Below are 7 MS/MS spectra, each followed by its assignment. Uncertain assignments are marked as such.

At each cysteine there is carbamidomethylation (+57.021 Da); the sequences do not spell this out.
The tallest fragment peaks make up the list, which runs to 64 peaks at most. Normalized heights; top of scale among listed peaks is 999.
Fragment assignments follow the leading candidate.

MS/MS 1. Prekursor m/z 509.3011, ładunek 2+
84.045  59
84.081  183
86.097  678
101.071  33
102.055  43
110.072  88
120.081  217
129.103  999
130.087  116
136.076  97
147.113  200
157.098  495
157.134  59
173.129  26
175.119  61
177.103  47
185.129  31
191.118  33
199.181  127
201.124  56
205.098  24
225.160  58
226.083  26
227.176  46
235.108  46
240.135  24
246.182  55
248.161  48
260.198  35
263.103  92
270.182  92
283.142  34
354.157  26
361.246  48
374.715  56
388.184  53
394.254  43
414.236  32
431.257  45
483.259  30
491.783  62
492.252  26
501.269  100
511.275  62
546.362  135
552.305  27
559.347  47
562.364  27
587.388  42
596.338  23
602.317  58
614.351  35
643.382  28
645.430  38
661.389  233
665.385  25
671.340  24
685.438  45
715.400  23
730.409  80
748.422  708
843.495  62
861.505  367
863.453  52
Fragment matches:
* 147.113 = y1
* 248.161 = y2
* 361.246 = y3
* 546.362 = y5
* 661.389 = y6
* 748.422 = y7
* 374.715 = y7++
* 861.505 = y8
* 431.257 = y8++
* 129.103 = y1-H2O
* 130.087 = y1-NH3
* 643.382 = y6-H2O
* 730.409 = y7-H2O
* 843.495 = y8-H2O
* 173.129 = int LS-CO
* 201.124 = int LS
* 388.184 = int SN(+0.98)GK
* 414.236 = int N(+0.98)GKL
* 84.081 = imm K-NH3
* 86.097 = imm L/I
Interpretation: (+42.01)-ILSN(+0.98)GKLTK picked at isotope +1
Estimated confidence: 90%
PTMs: acetylation on the N-terminus and deamidation on N4; Chemical formula: C45H81N11O15; Cleavages seen: 7 of 8

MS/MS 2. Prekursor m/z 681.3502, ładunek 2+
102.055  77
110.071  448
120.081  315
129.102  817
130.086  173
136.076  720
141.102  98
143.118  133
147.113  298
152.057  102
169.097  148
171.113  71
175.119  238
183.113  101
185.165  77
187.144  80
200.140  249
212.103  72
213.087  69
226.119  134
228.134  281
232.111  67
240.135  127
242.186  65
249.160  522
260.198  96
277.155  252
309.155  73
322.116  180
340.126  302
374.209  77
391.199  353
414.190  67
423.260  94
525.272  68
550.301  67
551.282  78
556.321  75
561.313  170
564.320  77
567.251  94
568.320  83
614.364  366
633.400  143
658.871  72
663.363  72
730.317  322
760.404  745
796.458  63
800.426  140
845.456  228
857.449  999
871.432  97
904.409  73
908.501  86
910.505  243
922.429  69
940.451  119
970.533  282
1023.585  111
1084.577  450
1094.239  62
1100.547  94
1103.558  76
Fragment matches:
* 175.119 = y1
* 614.364 = y5
* 800.426 = y7
* 857.449 = y8
* 970.533 = y9
* 1084.577 = y10
* 277.155 = b2
* 391.199 = b3
* 249.160 = a2
* 228.134 = int IGG
* 102.055 = imm E
* 136.076 = imm Y
Interpretation: YINIGGEPQTIR picked at isotope +1
Estimated confidence: 90%
PTMs: none; Chemical formula: C60H97N17O19; Cleavages seen: 6 of 11

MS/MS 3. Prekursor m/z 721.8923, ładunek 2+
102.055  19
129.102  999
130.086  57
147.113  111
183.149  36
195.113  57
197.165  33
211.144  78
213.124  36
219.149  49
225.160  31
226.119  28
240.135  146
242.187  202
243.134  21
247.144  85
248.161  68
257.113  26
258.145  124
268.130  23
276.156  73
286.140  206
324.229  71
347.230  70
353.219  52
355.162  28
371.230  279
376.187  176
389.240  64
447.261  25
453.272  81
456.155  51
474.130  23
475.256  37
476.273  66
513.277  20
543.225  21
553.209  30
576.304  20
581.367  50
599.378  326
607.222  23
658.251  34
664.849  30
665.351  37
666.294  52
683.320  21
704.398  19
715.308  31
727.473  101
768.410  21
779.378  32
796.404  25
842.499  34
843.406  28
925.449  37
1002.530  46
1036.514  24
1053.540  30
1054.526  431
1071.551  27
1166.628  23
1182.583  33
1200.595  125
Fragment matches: none
Interpretation: unknown

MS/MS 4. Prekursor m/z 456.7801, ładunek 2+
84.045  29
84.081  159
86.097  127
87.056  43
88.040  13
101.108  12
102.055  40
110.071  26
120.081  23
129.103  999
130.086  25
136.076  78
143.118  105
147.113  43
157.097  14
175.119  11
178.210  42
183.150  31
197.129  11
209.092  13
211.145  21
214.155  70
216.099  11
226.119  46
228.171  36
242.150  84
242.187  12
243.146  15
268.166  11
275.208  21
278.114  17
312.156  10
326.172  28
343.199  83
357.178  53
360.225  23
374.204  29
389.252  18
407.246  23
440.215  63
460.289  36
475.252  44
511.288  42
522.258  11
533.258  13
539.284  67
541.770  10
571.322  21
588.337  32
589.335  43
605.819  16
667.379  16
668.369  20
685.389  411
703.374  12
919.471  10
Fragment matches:
* 147.113 = y1
* 360.225 = y3
* 475.252 = y4
* 588.337 = y5
* 685.389 = y6
* 343.199 = y6++
* 407.246 = y7++
* 228.171 = b2
* 667.379 = b6
* 129.103 = y1-H2O
* 130.086 = y1-NH3
* 668.369 = y6-NH3
* 211.145 = b2-NH3
* 268.166 = b5-H2O++
* 326.172 = int PLN(+0.98)
* 440.215 = int PLN(+0.98)N
* 539.284 = int PLN(+0.98)NV
* 84.081 = imm K-NH3
* 86.097 = imm L/I
* 87.056 = imm N
* 101.108 = imm K
Interpretation: VKPLN(+0.98)NVK
Estimated confidence: 95%
Other candidates: VKPLNN(+0.98)VK (5%)
Positional isomers that this scan does not fully resolve.
PTMs: deamidation on N5; Chemical formula: C41H73N11O12; Cleavages seen: 7 of 7

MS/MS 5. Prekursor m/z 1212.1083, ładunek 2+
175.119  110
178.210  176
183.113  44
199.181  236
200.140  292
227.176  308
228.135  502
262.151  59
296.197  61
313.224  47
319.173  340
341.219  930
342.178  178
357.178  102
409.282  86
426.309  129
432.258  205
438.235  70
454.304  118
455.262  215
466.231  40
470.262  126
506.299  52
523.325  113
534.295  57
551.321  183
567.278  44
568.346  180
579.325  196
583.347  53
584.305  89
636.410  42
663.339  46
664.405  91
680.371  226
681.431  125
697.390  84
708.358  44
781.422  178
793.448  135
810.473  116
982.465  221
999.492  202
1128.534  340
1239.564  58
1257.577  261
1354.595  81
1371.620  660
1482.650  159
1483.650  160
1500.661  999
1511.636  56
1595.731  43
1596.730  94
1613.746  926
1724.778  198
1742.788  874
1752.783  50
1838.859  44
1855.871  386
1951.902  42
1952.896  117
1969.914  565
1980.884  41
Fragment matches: none
Interpretation: unknown

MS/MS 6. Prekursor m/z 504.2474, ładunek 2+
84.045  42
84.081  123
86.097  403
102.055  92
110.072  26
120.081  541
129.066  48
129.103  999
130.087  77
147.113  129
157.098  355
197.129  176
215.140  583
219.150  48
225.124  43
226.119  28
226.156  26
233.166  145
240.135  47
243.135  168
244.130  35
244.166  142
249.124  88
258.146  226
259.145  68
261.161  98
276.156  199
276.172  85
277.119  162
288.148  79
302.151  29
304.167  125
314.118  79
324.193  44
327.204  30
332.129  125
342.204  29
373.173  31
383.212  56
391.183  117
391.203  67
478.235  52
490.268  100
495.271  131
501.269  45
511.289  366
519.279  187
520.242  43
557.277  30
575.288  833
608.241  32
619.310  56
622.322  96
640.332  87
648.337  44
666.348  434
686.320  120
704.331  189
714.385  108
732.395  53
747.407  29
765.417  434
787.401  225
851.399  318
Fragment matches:
* 147.113 = y1
* 244.166 = y2
* 391.203 = y3
* 478.235 = y4
* 575.288 = y5
* 288.148 = y5++
* 704.331 = y6
* 851.399 = y7
* 129.103 = y1-H2O
* 130.087 = y1-NH3
* 226.156 = y2-H2O
* 327.204 = y3-CH4SO
* 511.289 = y5-CH4SO
* 557.277 = y5-H2O
* 640.332 = y6-CH4SO
* 686.320 = y6-H2O
* 787.401 = y7-CH4SO
* 314.118 = int PSM(+15.99)-H2O
* 332.129 = int PSM(+15.99)
* 84.045 = imm E-H2O
* 84.081 = imm K-NH3
* 86.097 = imm L/I
* 102.055 = imm E
* 120.081 = imm F
Interpretation: (+42.01)-IFEPSM(+15.99)PK picked at isotope +1
Estimated confidence: 90%
PTMs: acetylation on the N-terminus and oxidation on M6; Chemical formula: C46H71N9O14S; Cleavages seen: 7 of 7

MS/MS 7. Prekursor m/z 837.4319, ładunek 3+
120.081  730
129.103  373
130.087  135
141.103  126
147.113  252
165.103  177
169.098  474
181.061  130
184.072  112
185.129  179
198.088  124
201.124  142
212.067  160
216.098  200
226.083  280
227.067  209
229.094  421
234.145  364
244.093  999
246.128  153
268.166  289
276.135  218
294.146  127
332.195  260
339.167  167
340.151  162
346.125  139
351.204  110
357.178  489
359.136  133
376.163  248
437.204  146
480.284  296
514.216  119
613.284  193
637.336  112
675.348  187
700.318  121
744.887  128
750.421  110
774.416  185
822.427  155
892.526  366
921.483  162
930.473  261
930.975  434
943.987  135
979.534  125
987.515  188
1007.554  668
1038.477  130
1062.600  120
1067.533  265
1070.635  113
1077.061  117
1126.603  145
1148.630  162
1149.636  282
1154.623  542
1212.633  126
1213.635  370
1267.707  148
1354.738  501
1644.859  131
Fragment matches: none
Interpretation: none found

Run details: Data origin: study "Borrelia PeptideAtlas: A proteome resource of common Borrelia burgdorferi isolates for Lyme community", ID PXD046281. Species of origin: Borreliella burgdorferi.